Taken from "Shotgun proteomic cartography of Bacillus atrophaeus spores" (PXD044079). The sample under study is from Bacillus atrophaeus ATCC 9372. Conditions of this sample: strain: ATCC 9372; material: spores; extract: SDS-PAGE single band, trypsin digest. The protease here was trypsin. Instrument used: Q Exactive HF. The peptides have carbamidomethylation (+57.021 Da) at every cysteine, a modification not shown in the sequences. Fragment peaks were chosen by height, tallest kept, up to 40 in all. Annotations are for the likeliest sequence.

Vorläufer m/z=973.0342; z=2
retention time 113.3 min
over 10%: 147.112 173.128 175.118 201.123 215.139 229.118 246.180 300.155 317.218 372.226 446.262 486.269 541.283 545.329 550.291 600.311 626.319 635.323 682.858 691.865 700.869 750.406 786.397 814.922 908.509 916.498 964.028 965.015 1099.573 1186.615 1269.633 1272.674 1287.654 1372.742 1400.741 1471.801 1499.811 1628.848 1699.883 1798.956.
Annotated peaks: 147.11: y1, 246.18: y2, 317.22: y3, 446.26: y4, 545.33: y5, 908.51: y17^2, 1099.57: b10, 550.29: b10^2, 1186.62: b11, 1287.65: b12, 1400.74: b13, 700.87: b13^2, 1499.81: b14, 750.41: b14^2, 1628.85: b15, 814.92: b15^2, 1699.88: b16, 1798.96: b17, 541.28: b10-18^2, 1269.63: b12-18, 635.32: b12-18^2, 691.87: b13-18^2, 215.14: a2, 1372.74: a13, 1471.80: a14, 964.03: prec-18^2, 173.13: IS-28 internal, 201.12: IS internal, 229.12: VE internal, 300.16: VEA internal, 486.27: LRDT internal
Shortlist:
  EISNALRDTVSTIVEAVK (confidence 99%)
Theoretical neutral mass: 1944.0528 Da
Precursor error: +0.6 ppm
Intensity explained: 83%
Cleavages seen: 9 of 17
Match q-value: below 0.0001
Protein: Cell shape-determining protein MreB (mreB, A0ABN3ZG78)
Measured neutral mass: 1944.054 Da
Order not fixed by the main ion series: I2-V10